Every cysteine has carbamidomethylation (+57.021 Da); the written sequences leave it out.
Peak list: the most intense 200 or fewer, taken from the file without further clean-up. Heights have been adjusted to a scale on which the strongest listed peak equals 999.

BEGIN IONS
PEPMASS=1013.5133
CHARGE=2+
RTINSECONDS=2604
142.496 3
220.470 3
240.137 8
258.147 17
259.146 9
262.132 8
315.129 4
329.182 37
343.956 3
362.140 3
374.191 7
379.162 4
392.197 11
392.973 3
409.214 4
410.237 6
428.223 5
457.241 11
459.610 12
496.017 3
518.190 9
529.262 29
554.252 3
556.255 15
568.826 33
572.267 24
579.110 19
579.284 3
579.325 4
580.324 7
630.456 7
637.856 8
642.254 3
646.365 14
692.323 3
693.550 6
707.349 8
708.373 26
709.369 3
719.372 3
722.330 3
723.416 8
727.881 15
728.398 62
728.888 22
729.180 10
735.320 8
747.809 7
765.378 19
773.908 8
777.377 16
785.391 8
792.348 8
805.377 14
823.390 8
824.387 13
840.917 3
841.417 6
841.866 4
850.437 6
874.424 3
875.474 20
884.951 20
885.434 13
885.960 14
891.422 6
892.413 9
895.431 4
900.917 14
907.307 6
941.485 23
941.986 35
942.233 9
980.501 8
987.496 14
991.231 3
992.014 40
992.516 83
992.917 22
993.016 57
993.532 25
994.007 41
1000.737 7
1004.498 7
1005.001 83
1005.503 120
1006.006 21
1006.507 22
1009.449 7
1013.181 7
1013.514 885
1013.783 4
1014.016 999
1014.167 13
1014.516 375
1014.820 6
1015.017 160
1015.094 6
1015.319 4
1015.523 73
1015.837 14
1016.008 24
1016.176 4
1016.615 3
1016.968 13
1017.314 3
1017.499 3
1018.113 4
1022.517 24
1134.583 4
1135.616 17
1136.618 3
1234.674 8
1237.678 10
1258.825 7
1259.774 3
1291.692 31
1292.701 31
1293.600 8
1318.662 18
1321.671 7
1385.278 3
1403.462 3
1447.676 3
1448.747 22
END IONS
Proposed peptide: (carb)-TIAQDYGVLKADEGISFR (prob. 90%)
Mods: carbamylation on the N-terminus | Theoretical neutral mass: 2025.0167 Da | Precursor mass error: -2.3 ppm | Matched intensity: 75% | Cleavages seen: 13 of 17 | Neutral mass: 2025.012 Da | Residues the ladder does not order: K10-A11, G14-I15, S16-R18
Fragment assignments:
240.137	b(2)-H2O
258.147	b(2)
315.129	int AQD
329.182	b(3)
392.197	y(3)-NH3
409.214	y(3)
457.241	b(4)
554.252	b(5)-H2O
572.267	b(5)
579.325	y(5)
646.365	y(12)++
708.373	y(6)
719.372	y(13)-NH3++
727.881	y(13)++
735.320	b(6)
785.391	y(14)++
792.348	b(7)
805.377	y(7)-H2O
823.390	y(7)
840.917	y(15)-NH3++
841.417	y(15)-NH3++ isotope
884.951	y(16)++
891.422	b(8)
941.485	y(17)++
941.986	y(17)++ isotope
987.496	b(9)-NH3
1004.498	b(9)
1005.001	precursor-NH3++
1005.503	y(9)-NH3
1006.507	y(9)-NH3 isotope
1013.514	precursor++
1014.016	precursor++ isotope
1014.516	precursor++ 2nd isotope
1015.017	precursor++ 3rd isotope
1022.517	y(9)
1135.616	y(10)
1136.618	y(10) isotope
1234.674	y(11)
1291.692	y(12)
1292.701	y(12) isotope
1318.662	b(12)
1447.676	b(13)

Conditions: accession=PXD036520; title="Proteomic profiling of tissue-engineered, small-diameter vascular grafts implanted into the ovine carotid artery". Sample origin: Ovis aries. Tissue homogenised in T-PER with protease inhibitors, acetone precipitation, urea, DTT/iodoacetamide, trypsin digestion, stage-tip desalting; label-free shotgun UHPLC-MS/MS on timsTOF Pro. Protein cleavage by trypsin. Spectra from timsTOF Pro.